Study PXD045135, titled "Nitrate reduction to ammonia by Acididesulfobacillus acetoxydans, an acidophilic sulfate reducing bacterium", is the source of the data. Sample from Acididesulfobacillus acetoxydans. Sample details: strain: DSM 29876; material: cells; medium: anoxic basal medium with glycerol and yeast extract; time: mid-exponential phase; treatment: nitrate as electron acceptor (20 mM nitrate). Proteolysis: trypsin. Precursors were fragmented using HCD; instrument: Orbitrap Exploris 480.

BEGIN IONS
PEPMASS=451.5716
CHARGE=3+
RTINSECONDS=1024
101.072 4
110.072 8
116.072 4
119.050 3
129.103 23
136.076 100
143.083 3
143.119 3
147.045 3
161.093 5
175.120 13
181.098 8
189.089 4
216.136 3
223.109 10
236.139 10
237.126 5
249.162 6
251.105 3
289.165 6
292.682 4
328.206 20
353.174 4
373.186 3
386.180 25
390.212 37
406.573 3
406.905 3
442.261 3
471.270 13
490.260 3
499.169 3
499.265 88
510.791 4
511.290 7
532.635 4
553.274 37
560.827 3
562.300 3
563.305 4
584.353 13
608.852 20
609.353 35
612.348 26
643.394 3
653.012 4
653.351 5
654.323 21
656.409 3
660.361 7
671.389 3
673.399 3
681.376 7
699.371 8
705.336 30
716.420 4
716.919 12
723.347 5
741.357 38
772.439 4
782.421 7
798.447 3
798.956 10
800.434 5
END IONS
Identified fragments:
- 136.076: Y immonium
- 161.093: internal-ST-CO
- 175.120: y1
- 189.089: internal-ST
- 289.165: y2
- 373.186: y3-NH3
- 386.180: b3
- 390.212: y3
- 471.270: a4
- 499.265: b4
- 553.274: y4
- 584.353: a5
- 612.348: b5
- 654.323: y5
- 681.376: b6-H2O
- 723.347: y6-H2O
- 741.357: y6
- 772.439: a7
- 782.421: b7-H2O
- 800.434: b7
Top hit: NRDLISTYTNR - 99%
Mods: none
Molecular formula: C56H93N19O20
Error: +6.3 ppm
Cleavages seen: 8 of 10
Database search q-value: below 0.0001
Species: Acididesulfobacillus acetoxydans